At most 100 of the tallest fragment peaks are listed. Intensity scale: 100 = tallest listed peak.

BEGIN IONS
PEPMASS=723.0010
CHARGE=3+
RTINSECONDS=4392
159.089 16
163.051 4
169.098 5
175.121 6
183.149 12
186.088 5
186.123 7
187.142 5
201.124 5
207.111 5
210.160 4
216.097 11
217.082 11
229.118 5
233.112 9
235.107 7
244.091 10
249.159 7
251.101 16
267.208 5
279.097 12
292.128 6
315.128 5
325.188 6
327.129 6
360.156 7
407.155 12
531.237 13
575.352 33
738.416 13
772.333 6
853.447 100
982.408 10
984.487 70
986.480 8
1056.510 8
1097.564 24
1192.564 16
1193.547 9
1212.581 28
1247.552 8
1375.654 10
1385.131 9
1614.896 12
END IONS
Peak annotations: 233.112 [y2 +VD], 575.352 [b5], 738.416 [b6 +Y], 853.447 [b7 +D], 984.487 [b8 +M], 1097.564 [b9 +I], 1212.581 [b10 +D], 1375.654 [b11 +Y], 531.237 [y5-H2O], 210.160 [b2-H2O], 201.124 [int. ID-CO], 207.111 [int. AY-CO], 216.097 [int. TN], 217.082 [int. DT], 229.118 [int. ID], 235.107 [int. AY], 244.091 [int. QD], 251.101 [int. YD-CO], 279.097 [int. YD], 292.128 [int. YQ], 360.156 [int. DMI], 407.155 [int. DYQ]
Best candidate: KVAYLYDMIDYQDTTNVD
Reliability: 90%
Calculated monoisotopic mass: 2165.9827 Da
Precursor mass error: -0.7 ppm
Cleavages seen: 8 of 17
From protein: Thioredoxin domain-containing protein (SMACR_07435, A0A8S8ZLW2)
Protein's organism: Sordaria macrospora

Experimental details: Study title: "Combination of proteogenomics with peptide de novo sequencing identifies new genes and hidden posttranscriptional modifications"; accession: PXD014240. Sample source (organism): Sordaria macrospora. Experimental condition: strain: R19027 (wild type); genotype: wild type; genome: PRJNA391581; material: mycelium; time: 7 days; medium: BMM liquid medium; method: trypsin digestion, pH 8. enzyme=trypsin.